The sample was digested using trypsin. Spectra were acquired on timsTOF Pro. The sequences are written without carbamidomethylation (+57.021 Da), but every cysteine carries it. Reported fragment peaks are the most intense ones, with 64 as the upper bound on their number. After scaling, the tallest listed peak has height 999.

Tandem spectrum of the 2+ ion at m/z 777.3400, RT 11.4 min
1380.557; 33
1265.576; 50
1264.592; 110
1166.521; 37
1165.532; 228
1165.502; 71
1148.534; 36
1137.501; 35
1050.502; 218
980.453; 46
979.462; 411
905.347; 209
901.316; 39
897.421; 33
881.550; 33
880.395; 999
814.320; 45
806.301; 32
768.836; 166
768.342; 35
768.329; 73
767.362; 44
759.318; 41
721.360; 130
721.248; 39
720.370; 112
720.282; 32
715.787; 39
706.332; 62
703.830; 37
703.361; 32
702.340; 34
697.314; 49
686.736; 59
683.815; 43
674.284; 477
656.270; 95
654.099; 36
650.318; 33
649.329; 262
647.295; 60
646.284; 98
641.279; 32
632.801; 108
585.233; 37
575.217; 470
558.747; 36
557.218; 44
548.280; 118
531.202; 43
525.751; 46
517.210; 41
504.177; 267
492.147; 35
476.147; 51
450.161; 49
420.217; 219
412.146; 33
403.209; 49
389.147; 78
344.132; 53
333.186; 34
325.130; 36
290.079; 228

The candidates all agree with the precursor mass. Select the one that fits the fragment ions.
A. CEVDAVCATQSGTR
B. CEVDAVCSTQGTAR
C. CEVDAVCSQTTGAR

Select A (CEVDAVCATQSGTR). Count of matched b and y ions: 19 for A, 14 for B and 14 for C.

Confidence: high
Fragment assignments: 333.186: y3, 420.217: y4, 548.280: y5, 649.329: y6, 720.370: y7, 880.395: y8, 979.462: y9, 1050.502: y10, 525.751: y10++, 1165.532: y11, 1264.592: y12, 632.801: y12++, 697.314: y13++, 290.079: b2, 389.147: b3, 504.177: b4, 575.217: b5, 674.284: b6, 905.347: b8, 702.340: y7-H2O, 656.270: b6-H2O, 646.284: a6, 768.329: prec-H2O++, 768.836: prec-NH3++